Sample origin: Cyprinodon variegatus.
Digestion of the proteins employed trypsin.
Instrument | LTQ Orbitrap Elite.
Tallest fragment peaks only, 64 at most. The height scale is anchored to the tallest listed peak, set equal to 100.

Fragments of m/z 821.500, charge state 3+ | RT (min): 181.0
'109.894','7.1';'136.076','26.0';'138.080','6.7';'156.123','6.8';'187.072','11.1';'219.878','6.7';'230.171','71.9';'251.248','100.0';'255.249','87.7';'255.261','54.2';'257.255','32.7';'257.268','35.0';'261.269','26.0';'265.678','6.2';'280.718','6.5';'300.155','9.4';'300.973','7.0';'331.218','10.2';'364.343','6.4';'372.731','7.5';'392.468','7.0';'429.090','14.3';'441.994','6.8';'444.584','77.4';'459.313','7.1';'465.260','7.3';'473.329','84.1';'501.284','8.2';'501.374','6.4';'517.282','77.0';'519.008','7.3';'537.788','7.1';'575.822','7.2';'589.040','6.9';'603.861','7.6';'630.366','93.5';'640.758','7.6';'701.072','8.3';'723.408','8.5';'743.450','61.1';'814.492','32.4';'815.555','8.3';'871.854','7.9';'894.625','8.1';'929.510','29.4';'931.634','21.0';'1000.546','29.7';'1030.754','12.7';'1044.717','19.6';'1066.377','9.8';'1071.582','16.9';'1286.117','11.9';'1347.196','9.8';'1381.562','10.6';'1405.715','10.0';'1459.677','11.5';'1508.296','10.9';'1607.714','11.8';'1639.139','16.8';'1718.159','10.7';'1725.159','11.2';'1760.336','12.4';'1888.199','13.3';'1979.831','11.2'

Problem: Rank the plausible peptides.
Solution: (+229.16)-TADIIADAAYAILTK(+229.16)PK(+229.16)
Conf.: 99%
Lower-ranked matches: -

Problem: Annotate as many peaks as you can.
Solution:
| m/z | ion |
|---|---|
| 136.076 | immonium Y |
| 230.171 | tag ion |
| 300.155 | internal ADI |
| 331.218 | b1 |
| 473.329 | y2 |
| 517.282 | b3 |
| 630.366 | b4 |
| 743.450 | b5 |
| 814.492 | b6 |
| 929.510 | b7 |
| 931.634 | y4 |
| 1000.546 | b8 |
| 1044.717 | y5 |
| 1071.582 | b9 |